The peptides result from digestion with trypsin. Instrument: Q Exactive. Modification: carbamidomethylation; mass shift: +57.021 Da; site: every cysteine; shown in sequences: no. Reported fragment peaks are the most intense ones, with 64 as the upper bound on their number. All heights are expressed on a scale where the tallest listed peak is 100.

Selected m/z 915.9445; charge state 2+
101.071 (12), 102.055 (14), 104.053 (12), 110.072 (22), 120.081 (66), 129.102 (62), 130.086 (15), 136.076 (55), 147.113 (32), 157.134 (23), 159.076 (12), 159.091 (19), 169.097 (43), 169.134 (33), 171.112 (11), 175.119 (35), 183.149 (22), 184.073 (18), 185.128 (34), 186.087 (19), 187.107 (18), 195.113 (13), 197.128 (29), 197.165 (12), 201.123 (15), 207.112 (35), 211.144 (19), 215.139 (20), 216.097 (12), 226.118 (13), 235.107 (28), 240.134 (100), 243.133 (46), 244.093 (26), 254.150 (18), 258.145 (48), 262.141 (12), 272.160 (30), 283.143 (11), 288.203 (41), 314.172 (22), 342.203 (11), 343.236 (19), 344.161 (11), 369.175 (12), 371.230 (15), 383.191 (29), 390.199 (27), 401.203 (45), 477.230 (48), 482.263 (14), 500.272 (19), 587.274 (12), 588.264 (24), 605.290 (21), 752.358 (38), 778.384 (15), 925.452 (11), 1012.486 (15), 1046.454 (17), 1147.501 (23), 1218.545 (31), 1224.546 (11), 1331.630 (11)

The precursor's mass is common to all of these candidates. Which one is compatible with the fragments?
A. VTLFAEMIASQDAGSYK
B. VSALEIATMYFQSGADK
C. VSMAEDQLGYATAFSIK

Chosen: B (VSALEIATMYFQSGADK). Ion types: b and y; matched: 2 for A, 14 for B and 2 for C.

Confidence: 90%
Labelled peaks:
| m/z | ion |
|---|---|
| 240.134 | b3-H2O |
| 120.081 | imm. F |
| 129.102 | y1-H2O |
| 136.076 | imm. Y |
| 258.145 | b3 |
| 477.230 | y5 |
| 243.133 | int. LE |
| 401.203 | int. SALE |
| 169.097 | b2-H2O |
| 752.358 | y7 |
| 185.128 | int. AL |
| 147.113 | y1 |
| 1218.545 | y11 |
| 272.160 | int. SAL |
| 390.199 | y4 |
| 244.093 | int. GAD |
| 588.264 | y6-NH3 |
| 157.134 | int. AL-CO |
| 1147.501 | y10 |
| 314.172 | int. ALE |
| 605.290 | y6 |
| 215.139 | int. LE-CO |
| 343.236 | a4 |
| 500.272 | b5 |
| 254.150 | int. SAL-H2O |
| 187.107 | b2 |
| 1046.454 | y9 |
| 371.230 | b4 |
| 130.086 | y1-NH3 |
| 778.384 | y14-H2O^2+ |
| 482.263 | b5-H2O |
| 102.055 | imm. E |
| 159.076 | int. SA |
| 104.053 | imm. M |
| 587.274 | y6-H2O |
| 101.071 | imm. Q |
| 216.097 | int. QS |
| 262.141 | y2 |
| 1331.630 | y12 |